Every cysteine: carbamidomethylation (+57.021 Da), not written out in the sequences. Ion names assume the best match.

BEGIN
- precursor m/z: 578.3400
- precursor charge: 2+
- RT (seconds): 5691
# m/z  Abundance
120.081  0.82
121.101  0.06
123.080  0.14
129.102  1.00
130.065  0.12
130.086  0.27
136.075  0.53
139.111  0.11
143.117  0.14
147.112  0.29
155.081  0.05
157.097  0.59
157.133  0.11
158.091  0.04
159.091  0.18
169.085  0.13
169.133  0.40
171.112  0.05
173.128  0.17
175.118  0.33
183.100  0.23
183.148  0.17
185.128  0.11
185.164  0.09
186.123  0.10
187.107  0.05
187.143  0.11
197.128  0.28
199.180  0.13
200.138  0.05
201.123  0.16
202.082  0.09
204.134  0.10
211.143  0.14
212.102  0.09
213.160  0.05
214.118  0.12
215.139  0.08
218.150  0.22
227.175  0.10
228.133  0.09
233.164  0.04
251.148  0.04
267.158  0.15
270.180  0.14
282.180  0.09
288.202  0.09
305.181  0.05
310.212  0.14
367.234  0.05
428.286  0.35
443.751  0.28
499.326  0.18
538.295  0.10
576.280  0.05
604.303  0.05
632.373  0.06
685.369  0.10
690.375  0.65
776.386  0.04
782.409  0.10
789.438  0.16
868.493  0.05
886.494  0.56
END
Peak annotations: 147.112 -> y1, 204.134 -> y2, 305.181 -> y3, 690.375 -> y7, 789.438 -> y8, 886.494 -> y9, 443.751 -> y9^2, 157.097 -> b1, 270.180 -> b2, 367.234 -> b3, 130.086 -> y1-NH3, 186.123 -> y2-H2O, 187.107 -> y2-NH3, 868.493 -> y9-H2O, 129.102 -> a1, 310.212 -> int. LPV
Peptide matches: {"(+43.01)-ILPVLGSQTGK": "99%"}
Elemental formula: C51H90N14O16; Error: -0.4 ppm; Matched intensity: 39%; Order not fixed by the main ion series: L5-Q8

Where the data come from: Sample origin: Homo sapiens. The sample: run type: fraction series; strain: HEK293; material: cells; dose: 1 mg peptide; fraction: 04. The sample was digested using trypsin. Spectra were acquired by HCD fragmentation.